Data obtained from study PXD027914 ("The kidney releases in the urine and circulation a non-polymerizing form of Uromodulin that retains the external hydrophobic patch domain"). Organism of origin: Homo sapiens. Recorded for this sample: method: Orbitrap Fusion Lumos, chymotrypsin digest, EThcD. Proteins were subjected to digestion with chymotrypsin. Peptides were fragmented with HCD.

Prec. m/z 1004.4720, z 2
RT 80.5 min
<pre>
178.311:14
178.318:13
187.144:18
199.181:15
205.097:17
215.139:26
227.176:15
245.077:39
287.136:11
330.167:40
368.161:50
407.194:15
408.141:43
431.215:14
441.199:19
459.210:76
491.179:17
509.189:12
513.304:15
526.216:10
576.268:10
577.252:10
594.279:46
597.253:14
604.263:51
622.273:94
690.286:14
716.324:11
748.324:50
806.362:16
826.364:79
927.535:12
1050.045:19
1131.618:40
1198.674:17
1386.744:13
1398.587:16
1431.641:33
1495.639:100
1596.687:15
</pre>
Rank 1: LLGQTPPEDNHPDLSDM(ox)L
Probability correct: 90%
Molecular formula: C85H134N22O32S
Monoisotopic mass: 2006.9255 Da
Precursor mass error: +2.0 ppm
Intensity explained: 38%
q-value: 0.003
From protein: N-acetyllactosaminide beta-1,3-N-acetylglucosaminyltransferase 2 (B3GNT2, Q9NY97)
Residues: 181-198
Organism: Homo sapiens
Measured neutral mass: 2006.929 Da
Labelled peaks:
y5	594.279
y7 +PD	806.362
y12	1398.587
y13 +P	1495.639
y13++	748.324
y14 +T	1596.687
b2 +LL	227.176
b5 +GQT	513.304
y2-CH4SO	215.139
y3-CH4SO	330.167
y5-H2O	576.268
y13-CH4SO	1431.641
y13-CH4SO++	716.324
a2	199.181
internal-GQT	287.136
internal-PPEDNH	690.286